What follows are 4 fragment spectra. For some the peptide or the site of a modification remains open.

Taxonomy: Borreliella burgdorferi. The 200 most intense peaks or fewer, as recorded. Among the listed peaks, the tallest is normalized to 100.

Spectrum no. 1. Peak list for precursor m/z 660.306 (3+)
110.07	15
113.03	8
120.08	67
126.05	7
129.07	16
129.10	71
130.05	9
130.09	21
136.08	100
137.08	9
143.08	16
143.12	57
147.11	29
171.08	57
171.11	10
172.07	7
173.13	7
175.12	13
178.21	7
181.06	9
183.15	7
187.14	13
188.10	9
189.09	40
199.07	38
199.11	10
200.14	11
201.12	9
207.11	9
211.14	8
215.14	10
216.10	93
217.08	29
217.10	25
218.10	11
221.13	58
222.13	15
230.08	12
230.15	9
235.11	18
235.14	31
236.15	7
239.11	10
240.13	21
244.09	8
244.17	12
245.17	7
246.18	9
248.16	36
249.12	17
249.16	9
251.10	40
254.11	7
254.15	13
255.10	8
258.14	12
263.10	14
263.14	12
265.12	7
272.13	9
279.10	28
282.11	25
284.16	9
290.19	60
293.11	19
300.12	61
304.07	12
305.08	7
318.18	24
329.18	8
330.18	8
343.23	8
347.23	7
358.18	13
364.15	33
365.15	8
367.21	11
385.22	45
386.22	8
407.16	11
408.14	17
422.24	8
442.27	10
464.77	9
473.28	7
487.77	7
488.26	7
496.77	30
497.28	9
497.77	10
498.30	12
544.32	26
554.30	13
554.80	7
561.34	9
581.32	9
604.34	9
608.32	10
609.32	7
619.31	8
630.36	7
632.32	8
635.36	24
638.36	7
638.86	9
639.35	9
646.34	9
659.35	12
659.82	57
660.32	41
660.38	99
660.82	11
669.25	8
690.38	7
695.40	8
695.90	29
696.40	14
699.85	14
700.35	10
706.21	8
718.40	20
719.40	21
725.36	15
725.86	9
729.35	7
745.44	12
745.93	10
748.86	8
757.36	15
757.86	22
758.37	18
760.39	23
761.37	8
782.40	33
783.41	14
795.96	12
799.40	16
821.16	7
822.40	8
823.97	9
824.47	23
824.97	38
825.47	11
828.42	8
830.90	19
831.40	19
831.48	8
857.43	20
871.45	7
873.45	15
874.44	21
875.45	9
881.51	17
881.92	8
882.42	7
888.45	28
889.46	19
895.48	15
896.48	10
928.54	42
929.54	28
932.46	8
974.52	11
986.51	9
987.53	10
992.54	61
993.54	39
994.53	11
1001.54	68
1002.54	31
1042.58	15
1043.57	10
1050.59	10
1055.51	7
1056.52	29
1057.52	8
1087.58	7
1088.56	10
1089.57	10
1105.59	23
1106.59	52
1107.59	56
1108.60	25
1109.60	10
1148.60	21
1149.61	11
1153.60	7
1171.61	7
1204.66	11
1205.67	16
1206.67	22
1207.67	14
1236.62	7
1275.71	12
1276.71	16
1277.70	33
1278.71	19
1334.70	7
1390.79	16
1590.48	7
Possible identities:
#1 N[Deamidated]TTFDYENPLM[Oxidation]HIHTK at M+1, 90%
Precursor neutral mass: 1977.896 Da (M+1 peak); Stretches of unproven order: N1-T2, Y6-E7
Labelled peaks:
- 147.11: y1
- 248.16: y2
- 385.22: y3
- 498.30: y4
- 635.36: y5
- 318.18: y5²⁺
- 782.40: y6
- 895.48: y7
- 992.54: y8
- 496.77: y8²⁺
- 1106.59: y9
- 699.85: y11²⁺
- 757.36: y12²⁺
- 830.90: y13²⁺
- 217.08: b2
- 129.10: y1-H2O
- 130.09: y1-NH3
- 230.15: y2-H2O
- 367.21: y3-H2O
- 718.40: y6-CH4SO
- 831.48: y7-CH4SO
- 928.54: y8-CH4SO
- 974.52: y8-H2O
- 464.77: y8-CH4SO²⁺
- 487.77: y8-H2O²⁺
- 488.26: y8-NH3²⁺
- 1042.58: y9-CH4SO
- 1088.56: y9-H2O
- 1171.61: y10-CH4SO
- 609.32: y10-H2O²⁺
- 1334.70: y11-CH4SO
- 725.36: y12-CH4SO²⁺
- 199.07: b2-H2O
- 300.12: b3-H2O
- 189.09: a2
- 358.18: int PLM[Oxidation]
- 364.15: int TFD
- 407.16: int YEN
- 408.14: int DYE
- 608.32: int PLM[Oxidation]HI
- 110.07: immonium H
- 120.08: immonium F
- 136.08: immonium Y
- 137.08: immonium Y isotope
- 249.16: y2 isotope
- 365.15: int TFD isotope
- 386.22: y3 isotope
- 497.28: y8²⁺ isotope
- 497.77: y8²⁺ 2nd isotope
- 700.35: y11²⁺ isotope
- 719.40: y6-CH4SO isotope
- 725.86: y12-CH4SO²⁺ isotope
- 757.86: y12²⁺ isotope
- 758.37: y12²⁺ 2nd isotope
- 783.41: y6 isotope
- 831.40: y13²⁺ isotope
- 896.48: y7 isotope
- 929.54: y8-CH4SO isotope
- 993.54: y8 isotope
- 994.53: y8 2nd isotope
- 1043.57: y9-CH4SO isotope
- 1089.57: y9-H2O isotope
- 1107.59: y9 isotope
- 1108.60: y9 2nd isotope
- 1109.60: y9 3rd isotope

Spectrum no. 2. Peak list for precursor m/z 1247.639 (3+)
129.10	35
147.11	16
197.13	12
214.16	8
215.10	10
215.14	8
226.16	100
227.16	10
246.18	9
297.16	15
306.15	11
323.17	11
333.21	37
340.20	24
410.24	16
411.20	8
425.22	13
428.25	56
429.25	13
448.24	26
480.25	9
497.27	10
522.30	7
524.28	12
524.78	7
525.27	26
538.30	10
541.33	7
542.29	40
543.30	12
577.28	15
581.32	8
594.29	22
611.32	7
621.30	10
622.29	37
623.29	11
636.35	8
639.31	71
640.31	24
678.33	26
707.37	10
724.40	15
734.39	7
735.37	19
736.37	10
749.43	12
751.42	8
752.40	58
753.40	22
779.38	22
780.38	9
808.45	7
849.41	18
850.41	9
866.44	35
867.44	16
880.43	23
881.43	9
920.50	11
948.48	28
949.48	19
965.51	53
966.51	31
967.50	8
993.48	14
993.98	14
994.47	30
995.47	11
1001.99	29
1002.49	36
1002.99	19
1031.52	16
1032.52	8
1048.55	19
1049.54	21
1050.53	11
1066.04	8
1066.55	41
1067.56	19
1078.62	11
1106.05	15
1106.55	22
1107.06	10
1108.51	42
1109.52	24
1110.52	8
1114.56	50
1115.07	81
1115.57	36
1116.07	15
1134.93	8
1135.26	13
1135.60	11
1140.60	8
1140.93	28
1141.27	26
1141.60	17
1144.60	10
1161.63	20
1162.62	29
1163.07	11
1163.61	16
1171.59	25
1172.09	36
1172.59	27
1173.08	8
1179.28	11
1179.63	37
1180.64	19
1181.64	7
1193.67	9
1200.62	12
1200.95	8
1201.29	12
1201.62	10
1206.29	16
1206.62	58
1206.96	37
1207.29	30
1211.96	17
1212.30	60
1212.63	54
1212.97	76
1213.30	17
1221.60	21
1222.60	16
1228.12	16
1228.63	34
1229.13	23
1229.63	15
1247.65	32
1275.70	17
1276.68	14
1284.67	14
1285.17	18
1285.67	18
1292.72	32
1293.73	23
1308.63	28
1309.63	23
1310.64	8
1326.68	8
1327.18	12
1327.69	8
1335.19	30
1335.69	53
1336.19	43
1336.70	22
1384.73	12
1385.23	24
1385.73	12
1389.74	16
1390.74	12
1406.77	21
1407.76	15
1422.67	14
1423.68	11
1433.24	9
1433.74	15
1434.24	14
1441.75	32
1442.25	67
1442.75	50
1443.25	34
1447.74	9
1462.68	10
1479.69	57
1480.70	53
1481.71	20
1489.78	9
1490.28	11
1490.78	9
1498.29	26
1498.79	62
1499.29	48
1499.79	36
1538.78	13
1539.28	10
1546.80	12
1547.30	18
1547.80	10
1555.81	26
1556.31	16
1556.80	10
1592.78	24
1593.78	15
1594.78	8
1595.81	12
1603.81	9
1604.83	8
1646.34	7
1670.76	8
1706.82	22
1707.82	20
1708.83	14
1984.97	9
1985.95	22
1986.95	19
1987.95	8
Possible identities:
#1 [Acetyl]-VDLM[Oxidation]NNINVTIINPKPAQNLGNSLNNTTTEDSVK at M+1, 75%
#2 [Acetyl]-VDLM[Oxidation]NNIN[Deamidated]VTIINPKPAQNLGNSLNNTTTEDSVK, 5%
Precursor neutral mass: 3739.895 Da (M+1 peak)
Labelled peaks, taking the likeliest candidate:
- 147.11: y1
- 246.18: y2
- 333.21: y3
- 448.24: y4
- 577.28: y5
- 678.33: y6
- 779.38: y7
- 880.43: y8
- 994.47: y9
- 1108.51: y10
- 1221.60: y11
- 1308.63: y12
- 1422.67: y13
- 1479.69: y14
- 1592.78: y15
- 1706.82: y16
- 1001.99: y19²⁺
- 1066.04: y20²⁺
- 1114.56: y21²⁺
- 1171.59: y22²⁺
- 1228.12: y23²⁺
- 1284.67: y24²⁺
- 1335.19: y25²⁺
- 1384.73: y26²⁺
- 1441.75: y27²⁺
- 1498.29: y28²⁺
- 129.10: y1-H2O
- 1462.68: y14-NH3
- 1984.97: y19-H2O
- 1985.95: y19-NH3
- 993.48: y19-NH3²⁺
- 1106.05: y21-NH3²⁺
- 1163.07: y22-NH3²⁺
- 1326.68: y25-NH3²⁺
- 1433.24: y27-NH3²⁺
- 1489.78: y28-NH3²⁺
- 1546.80: y29-NH3²⁺
- 1603.81: y30-NH3²⁺
- 297.16: int PAQ
- 340.20: int NPK
- 411.20: int PAQN
- 428.25: int INVT
- 522.30: int PKPAQ
- 524.28: int PAQNL
- 636.35: int PKPAQN
- 429.25: int INVT isotope
- 780.38: y7 isotope
- 881.43: y8 isotope
- 993.98: y19-NH3²⁺ isotope
- 995.47: y9 isotope
- 1002.49: y19²⁺ isotope
- 1002.99: y19²⁺ 2nd isotope
- 1066.55: y20²⁺ isotope
- 1106.55: y21-NH3²⁺ isotope
- 1107.06: y21-NH3²⁺ 2nd isotope
- 1109.52: y10 isotope
- 1110.52: y10 2nd isotope
- 1115.07: y21²⁺ isotope
- 1115.57: y21²⁺ 2nd isotope
- 1116.07: y21²⁺ 3rd isotope
- 1172.09: y22²⁺ isotope
- 1172.59: y22²⁺ 2nd isotope
- 1173.08: y22²⁺ 3rd isotope
- 1222.60: y11 isotope
- 1228.63: y23²⁺ isotope
- 1229.13: y23²⁺ 2nd isotope
- 1229.63: y23²⁺ 3rd isotope
- 1285.17: y24²⁺ isotope
- 1285.67: y24²⁺ 2nd isotope
- 1309.63: y12 isotope
- 1310.64: y12 2nd isotope
- 1327.18: y25-NH3²⁺ isotope
- 1327.69: y25-NH3²⁺ 2nd isotope
- 1335.69: y25²⁺ isotope
- 1336.19: y25²⁺ 2nd isotope
- 1336.70: y25²⁺ 3rd isotope
- 1385.23: y26²⁺ isotope
- 1385.73: y26²⁺ 2nd isotope
- 1423.68: y13 isotope
- 1433.74: y27-NH3²⁺ isotope
- 1434.24: y27-NH3²⁺ 2nd isotope
- 1442.25: y27²⁺ isotope
- 1442.75: y27²⁺ 2nd isotope
- 1443.25: y27²⁺ 3rd isotope
- 1480.70: y14 isotope
- 1481.71: y14 2nd isotope
- 1490.28: y28-NH3²⁺ isotope
- 1490.78: y28-NH3²⁺ 2nd isotope
- 1498.79: y28²⁺ isotope
- 1499.29: y28²⁺ 2nd isotope
- 1499.79: y28²⁺ 3rd isotope
- 1547.30: y29-NH3²⁺ isotope
- 1547.80: y29-NH3²⁺ 2nd isotope
- 1593.78: y15 isotope
- 1594.78: y15 2nd isotope
- 1595.81: y15 3rd isotope
- 1707.82: y16 isotope
- 1708.83: y16 2nd isotope
- 1986.95: y19-NH3 isotope
- 1987.95: y19-NH3 2nd isotope

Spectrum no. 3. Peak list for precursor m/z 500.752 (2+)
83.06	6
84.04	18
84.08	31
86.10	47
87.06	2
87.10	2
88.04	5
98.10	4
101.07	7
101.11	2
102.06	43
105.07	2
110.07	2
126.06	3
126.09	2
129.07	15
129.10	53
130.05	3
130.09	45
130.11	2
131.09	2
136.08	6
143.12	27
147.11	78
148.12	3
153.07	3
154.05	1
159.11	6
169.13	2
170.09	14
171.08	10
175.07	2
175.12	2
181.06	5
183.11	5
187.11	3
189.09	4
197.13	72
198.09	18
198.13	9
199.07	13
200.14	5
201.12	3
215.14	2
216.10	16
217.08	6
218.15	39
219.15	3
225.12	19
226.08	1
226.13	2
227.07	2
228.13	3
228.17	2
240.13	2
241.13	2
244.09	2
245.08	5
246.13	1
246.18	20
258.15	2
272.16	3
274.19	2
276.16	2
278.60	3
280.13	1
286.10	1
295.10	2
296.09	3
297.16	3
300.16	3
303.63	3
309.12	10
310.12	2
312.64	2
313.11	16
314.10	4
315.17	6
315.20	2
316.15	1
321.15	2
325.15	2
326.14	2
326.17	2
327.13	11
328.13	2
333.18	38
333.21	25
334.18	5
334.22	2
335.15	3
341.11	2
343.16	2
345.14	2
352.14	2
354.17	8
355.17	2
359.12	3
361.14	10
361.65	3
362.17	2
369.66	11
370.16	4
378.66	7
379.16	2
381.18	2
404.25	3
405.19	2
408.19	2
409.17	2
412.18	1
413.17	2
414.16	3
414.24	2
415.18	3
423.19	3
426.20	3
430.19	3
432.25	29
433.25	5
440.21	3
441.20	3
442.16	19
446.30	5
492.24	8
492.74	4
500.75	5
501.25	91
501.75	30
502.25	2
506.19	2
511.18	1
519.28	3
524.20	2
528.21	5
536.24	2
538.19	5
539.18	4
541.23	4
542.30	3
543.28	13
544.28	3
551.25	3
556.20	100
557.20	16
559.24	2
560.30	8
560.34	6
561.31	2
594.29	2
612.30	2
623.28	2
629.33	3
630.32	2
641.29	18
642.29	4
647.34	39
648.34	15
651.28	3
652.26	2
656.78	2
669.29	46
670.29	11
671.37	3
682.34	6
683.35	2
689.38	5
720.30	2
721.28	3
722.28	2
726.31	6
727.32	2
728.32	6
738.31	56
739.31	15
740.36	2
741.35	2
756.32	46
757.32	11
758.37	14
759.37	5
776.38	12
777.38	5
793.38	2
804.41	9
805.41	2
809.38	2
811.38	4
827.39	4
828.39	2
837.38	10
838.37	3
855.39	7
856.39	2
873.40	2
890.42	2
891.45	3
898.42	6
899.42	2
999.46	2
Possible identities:
#1 [Glu->pyro-Glu]-EIESQVDAK, 99%
Precursor neutral mass: 999.489 Da; Stretches of unproven order: E1-I2
Labelled peaks:
- 147.11: y1
- 218.15: y2
- 333.18: y3
- 432.25: y4
- 560.30: y5
- 647.34: y6
- 776.38: y7
- 225.12: b2
- 354.17: b3
- 441.20: b4
- 129.10: y1-H2O
- 130.09: y1-NH3
- 200.14: y2-H2O
- 201.12: y2-NH3
- 315.17: y3-H2O
- 316.15: y3-NH3
- 414.24: y4-H2O
- 542.30: y5-H2O
- 543.28: y5-NH3
- 629.33: y6-H2O
- 630.32: y6-NH3
- 758.37: y7-H2O
- 423.19: b4-H2O
- 551.25: b5-H2O
- 84.04: a1
- 197.13: a2
- 326.17: a3
- 500.75: precursor²⁺
- 327.13: int ESQ-H2O
- 343.16: int QVD
- 345.14: int ESQ
- 430.19: int SQVD
- 84.08: immonium K-NH3
- 86.10: immonium L/I
- 88.04: immonium D
- 101.07: immonium Q
- 101.11: immonium K
- 102.06: immonium E
- 87.10: immonium L/I isotope
- 130.11: y1-H2O isotope
- 131.09: y1-NH3 isotope
- 148.12: y1 isotope
- 198.13: a2 isotope
- 219.15: y2 isotope
- 226.13: b2 isotope
- 328.13: int ESQ-H2O isotope
- 334.18: y3 isotope
- 355.17: b3 isotope
- 433.25: y4 isotope
- 544.28: y5-NH3 isotope
- 561.31: y5 isotope
- 648.34: y6 isotope
- 759.37: y7-H2O isotope
- 777.38: y7 isotope

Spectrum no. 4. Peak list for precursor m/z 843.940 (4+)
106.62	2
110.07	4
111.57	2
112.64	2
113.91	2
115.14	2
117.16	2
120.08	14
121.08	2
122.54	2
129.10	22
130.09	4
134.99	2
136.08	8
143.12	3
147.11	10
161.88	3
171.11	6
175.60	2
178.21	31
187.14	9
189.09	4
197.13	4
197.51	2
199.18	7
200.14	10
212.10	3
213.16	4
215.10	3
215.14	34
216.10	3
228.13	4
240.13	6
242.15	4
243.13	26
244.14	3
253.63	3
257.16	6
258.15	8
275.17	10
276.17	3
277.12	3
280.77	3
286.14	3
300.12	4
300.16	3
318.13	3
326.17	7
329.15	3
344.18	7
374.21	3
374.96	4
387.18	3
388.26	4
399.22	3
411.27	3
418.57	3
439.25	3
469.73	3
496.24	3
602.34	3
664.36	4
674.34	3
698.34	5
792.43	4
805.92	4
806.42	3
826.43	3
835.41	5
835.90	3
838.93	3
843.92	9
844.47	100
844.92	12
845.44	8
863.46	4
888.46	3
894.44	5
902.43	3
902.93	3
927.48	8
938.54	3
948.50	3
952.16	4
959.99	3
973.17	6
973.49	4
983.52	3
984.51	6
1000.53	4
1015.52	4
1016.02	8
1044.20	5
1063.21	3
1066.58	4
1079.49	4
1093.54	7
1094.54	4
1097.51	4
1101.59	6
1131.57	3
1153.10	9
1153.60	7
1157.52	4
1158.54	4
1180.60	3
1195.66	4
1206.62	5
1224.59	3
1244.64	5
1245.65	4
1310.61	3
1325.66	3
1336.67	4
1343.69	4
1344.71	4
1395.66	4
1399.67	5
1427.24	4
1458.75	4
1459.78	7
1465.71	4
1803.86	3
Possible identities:
#1 LETITSELKDNVLLEFKELM[Oxidation]M[Oxidation]AQEFIQK, 99%
Precursor neutral mass: 3371.731 Da; Stretches of unproven order: L1-E2, T5-N11, E15-K17, E18-L19, E24-F25
Labelled peaks:
- 147.11: y1
- 275.17: y2
- 388.26: y3
- 664.36: y5
- 792.43: y6
- 863.46: y7
- 1157.52: y9
- 1399.67: y11
- 1803.86: y14
- 902.43: y14²⁺
- 1015.52: y16²⁺
- 1458.75: y24²⁺
- 1044.20: y26³⁺
- 243.13: b2
- 344.18: b3
- 1244.64: b11
- 1343.69: b12
- 129.10: y1-H2O
- 130.09: y1-NH3
- 257.16: y2-H2O
- 258.15: y2-NH3
- 1093.54: y9-CH4SO
- 1206.62: y10-CH4SO
- 983.52: y16-CH4SO²⁺
- 326.17: b3-H2O
- 439.25: b4-H2O
- 1325.66: b12-H2O
- 215.14: a2
- 300.12: int TSE-H2O
- 318.13: int TSE
- 329.15: int DNV
- 120.08: immonium F
- 121.08: immonium F isotope
- 244.14: b2 isotope
- 276.17: y2 isotope
- 902.93: y14²⁺ isotope
- 1016.02: y16²⁺ isotope
- 1094.54: y9-CH4SO isotope
- 1158.54: y9 isotope
- 1245.65: b11 isotope
- 1344.71: b12 isotope